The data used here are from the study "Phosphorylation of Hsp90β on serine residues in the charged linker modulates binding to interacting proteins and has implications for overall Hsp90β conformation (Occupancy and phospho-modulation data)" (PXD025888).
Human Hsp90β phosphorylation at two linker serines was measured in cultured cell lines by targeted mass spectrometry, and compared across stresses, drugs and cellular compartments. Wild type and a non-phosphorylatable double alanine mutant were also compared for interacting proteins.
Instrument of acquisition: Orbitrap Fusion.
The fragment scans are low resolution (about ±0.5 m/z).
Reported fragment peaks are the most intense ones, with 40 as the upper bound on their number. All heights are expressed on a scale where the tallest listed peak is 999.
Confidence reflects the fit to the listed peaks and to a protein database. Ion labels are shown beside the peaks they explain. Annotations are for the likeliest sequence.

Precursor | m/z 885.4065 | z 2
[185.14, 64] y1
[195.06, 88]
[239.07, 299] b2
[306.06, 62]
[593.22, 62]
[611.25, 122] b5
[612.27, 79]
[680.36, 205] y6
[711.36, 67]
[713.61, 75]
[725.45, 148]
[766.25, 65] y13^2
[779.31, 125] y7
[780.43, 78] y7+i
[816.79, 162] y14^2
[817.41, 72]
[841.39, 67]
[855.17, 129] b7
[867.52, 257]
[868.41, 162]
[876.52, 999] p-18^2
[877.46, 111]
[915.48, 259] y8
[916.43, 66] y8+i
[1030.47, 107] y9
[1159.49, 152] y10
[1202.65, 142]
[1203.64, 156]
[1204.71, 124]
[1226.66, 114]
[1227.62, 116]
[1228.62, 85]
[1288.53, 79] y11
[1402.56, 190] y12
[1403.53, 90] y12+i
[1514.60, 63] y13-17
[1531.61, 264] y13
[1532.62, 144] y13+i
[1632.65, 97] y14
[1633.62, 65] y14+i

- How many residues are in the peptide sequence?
  It has 15 residues.

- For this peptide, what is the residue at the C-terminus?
  It is arginine (R).

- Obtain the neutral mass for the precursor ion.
  1768.798 Da = 2 × (m/z − 1.00728).

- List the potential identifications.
  - HTENEEDK(+8.01)VSSSSFR(+10.01) (prob. 99%)

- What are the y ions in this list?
  y1, y6, y7, y8, y9, y10, y11, y12, y13 and y14.

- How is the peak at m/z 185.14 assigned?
  The m/z 185.14 peak is y1, meaning the last residue (R), charge 1+.